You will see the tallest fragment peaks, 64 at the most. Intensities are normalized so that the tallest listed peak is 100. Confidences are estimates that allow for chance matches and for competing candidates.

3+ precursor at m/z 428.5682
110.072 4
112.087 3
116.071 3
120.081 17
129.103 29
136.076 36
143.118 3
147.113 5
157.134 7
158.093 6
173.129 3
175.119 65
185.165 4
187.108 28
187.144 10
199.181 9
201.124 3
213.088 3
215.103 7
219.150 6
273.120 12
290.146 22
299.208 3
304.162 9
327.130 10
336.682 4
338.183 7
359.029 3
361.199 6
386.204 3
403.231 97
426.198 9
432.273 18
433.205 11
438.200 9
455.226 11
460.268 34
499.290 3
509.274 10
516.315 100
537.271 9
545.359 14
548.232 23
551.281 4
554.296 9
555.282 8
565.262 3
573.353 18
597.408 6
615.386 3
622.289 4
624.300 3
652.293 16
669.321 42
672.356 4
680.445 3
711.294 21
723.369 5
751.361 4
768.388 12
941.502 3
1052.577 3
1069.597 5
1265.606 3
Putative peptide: DVKPDNVLIDR (99%)
Modified residues: none
Molecular formula: C55H94N16O19
Theoretical neutral mass: 1282.6881 Da
Precursor error: -4.2 ppm
Share of listed intensity explained: 56%
Cleavages seen: 8 of 10
Organism: Trypanosoma brucei
Observed mass: 1282.683 Da
Order not shown by the fragments: D1-V2, P4-D5
Peak annotations:
175.12	y1
290.15	y2
403.23	y3
516.32	y4
615.39	y5
941.50	y8
1069.60	y9
215.10	b2
555.28	b5
669.32	b6
768.39	b7
158.09	y1-NH3
273.12	y2-NH3
386.20	y3-NH3
499.29	y4-NH3
1052.58	y9-NH3
537.27	b5-H2O
652.29	b6-NH3
751.36	b7-NH3
187.11	a2
213.09	int. PD
327.13	int. PDN
426.20	int. PDNV
455.23	int. KPDN
112.09	imm. R-NH3

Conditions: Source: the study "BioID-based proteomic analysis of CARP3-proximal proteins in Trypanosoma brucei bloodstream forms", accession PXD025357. Source organism: Trypanosoma brucei. Digestion protease: trypsin. For these measurements the instrument was Q Exactive. Fragment peaks have been charge-reduced to 1+ wherever their charge could be determined.